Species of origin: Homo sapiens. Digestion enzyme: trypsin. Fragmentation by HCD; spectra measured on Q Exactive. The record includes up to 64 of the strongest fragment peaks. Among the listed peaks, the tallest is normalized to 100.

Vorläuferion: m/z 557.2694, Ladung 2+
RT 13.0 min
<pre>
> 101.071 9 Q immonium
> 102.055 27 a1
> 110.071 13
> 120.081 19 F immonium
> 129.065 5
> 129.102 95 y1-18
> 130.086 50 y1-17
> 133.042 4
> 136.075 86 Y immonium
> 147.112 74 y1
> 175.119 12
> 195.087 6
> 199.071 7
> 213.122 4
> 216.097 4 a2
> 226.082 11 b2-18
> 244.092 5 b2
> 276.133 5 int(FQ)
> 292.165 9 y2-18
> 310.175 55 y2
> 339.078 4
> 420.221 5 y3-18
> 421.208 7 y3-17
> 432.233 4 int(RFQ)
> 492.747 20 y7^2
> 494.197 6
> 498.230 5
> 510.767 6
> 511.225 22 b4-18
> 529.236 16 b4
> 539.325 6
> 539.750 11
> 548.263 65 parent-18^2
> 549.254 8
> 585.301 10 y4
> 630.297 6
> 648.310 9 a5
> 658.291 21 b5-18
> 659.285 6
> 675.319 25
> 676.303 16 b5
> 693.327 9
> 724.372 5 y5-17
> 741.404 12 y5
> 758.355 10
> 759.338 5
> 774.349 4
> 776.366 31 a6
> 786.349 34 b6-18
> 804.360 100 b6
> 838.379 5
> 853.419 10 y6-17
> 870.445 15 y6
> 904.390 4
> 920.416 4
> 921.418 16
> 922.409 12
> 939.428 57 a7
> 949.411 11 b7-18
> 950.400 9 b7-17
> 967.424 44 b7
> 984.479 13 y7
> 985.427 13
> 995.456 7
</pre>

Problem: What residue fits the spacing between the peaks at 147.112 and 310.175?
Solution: The residue matching the gap of 163.063 is tyrosine (Y), residue mass 163.063.

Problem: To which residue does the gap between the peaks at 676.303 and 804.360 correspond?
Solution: The difference is 128.057, which corresponds to glutamine (Q), residue mass 128.059.

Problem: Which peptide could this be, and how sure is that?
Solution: ENERFQYK
Confidence: secure

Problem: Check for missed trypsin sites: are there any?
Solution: 1 altogether: after R4.

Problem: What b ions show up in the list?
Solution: b2, b4, b5, b6 and b7.